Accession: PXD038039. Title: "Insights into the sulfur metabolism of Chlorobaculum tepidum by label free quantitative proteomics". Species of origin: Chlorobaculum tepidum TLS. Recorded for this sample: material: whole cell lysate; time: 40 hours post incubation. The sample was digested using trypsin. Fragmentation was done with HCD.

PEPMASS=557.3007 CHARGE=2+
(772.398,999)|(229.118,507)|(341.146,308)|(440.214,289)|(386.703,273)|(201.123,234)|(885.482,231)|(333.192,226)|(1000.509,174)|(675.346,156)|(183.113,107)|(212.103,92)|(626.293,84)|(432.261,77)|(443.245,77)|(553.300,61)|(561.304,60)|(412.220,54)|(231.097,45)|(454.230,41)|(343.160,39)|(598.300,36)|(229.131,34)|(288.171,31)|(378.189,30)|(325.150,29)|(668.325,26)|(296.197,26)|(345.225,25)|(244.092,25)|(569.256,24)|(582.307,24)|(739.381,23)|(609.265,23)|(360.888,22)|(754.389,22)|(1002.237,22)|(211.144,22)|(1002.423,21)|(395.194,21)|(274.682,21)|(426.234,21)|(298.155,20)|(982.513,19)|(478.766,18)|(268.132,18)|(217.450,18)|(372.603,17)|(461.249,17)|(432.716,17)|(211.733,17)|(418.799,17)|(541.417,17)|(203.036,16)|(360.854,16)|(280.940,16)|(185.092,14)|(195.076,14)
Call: LDLPNEVWK
Assignment confidence: 99%
PTMs: none | Molecular formula: C52H80N12O15 | Precursor mass error: +0.2 ppm | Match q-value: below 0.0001 | Protein's organism: Chlorobaculum tepidum | Precursor neutral mass: 1112.587 Da | Order not fixed by the main ion series: W8-K9
Fragment annotation: 201.123 (a2), 211.144 (LP internal), 212.103 (PN internal), 229.118 (b2), 244.092 (NE internal), 325.150 (NEV-18 internal), 333.192 (y2), 341.146 (PNE internal), 343.160 (NEV internal), 378.189 (y6-17(2+)), 386.703 (y6(2+)), 432.261 (y3), 440.214 (DLPN internal), 443.245 (y7(2+)), 454.230 (LPNE internal), 553.300 (b5), 561.304 (y4), 626.293 (PNEVW internal), 675.346 (y5), 754.389 (y6-18), 772.398 (y6), 885.482 (y7), 1000.509 (y8)